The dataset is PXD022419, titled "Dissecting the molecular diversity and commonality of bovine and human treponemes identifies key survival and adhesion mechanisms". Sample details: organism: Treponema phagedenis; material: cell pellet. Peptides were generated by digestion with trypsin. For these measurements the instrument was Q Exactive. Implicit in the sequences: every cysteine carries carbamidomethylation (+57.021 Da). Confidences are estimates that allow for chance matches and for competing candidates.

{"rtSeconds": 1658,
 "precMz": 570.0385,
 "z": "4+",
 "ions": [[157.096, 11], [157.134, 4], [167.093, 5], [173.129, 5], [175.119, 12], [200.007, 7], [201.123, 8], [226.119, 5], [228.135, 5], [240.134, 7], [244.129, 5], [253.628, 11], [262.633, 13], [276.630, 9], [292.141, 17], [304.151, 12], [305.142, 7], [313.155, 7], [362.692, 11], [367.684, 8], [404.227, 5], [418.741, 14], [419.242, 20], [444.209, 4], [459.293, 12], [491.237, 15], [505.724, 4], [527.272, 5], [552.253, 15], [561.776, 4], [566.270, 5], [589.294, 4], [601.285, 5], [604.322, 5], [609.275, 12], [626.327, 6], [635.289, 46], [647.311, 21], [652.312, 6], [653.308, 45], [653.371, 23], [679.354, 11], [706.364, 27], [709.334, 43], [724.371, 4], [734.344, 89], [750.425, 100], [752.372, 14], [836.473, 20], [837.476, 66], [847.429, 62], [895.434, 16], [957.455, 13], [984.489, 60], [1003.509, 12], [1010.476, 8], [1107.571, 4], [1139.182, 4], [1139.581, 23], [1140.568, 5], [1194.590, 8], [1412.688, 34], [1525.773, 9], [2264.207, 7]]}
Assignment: EREHTVIGSQGVHLSGGETQR, probability 0.99
Mods: none
Calculated mass: 2276.1258 Da
Precursor error: -0.4 ppm
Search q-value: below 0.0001
Residues whose order the peaks leave open: E1-H4, G8-Q10, G16-E18, T19-Q20
Assigned peaks: 734.344 = y7, 847.429 = y8, 984.489 = y9, 635.289 = b5-H2O, 653.308 = b5, 1412.688 = y14, 647.311 = y6, 552.253 = b4, 752.372 = b6, 175.119 = y1, 157.096 = int(GV), 276.630 = b4 2+, 1525.773 = y15, 1194.590 = b11, 367.684 = b6-H2O 2+, 201.123 = int(TV), 1140.568 = y11, 404.227 = y3, 173.129 = int(TV-CO), 724.371 = a6